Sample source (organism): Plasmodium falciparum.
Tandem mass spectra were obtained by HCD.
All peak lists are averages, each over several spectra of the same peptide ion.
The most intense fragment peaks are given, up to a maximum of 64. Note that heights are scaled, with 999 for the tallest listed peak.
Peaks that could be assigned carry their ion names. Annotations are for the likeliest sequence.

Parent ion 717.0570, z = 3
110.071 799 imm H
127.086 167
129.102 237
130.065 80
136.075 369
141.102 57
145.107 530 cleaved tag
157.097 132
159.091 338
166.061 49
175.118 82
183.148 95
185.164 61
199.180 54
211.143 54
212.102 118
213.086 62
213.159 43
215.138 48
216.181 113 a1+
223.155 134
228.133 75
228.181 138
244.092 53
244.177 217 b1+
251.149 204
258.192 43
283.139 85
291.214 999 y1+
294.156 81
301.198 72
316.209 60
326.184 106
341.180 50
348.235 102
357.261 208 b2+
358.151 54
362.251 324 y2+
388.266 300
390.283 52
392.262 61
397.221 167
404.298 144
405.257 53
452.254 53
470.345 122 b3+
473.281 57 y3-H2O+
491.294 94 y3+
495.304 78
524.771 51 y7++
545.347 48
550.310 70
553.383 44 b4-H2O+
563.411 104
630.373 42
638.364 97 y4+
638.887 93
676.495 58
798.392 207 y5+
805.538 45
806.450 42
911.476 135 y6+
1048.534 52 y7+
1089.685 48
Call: [iTRAQ4plex]-VILTGSGSELHLC[Carbamidomethyl]FEAK[iTRAQ4plex]
ID confidence: almost certain
Close rivals: none
Mods: an iTRAQ 4-plex tag on the N-terminus, carbamidomethylation on C13 and an iTRAQ 4-plex tag on K17; Chemical formula: C90[13C]6H157N23[15N]2O28S; Share of listed intensity explained: 46%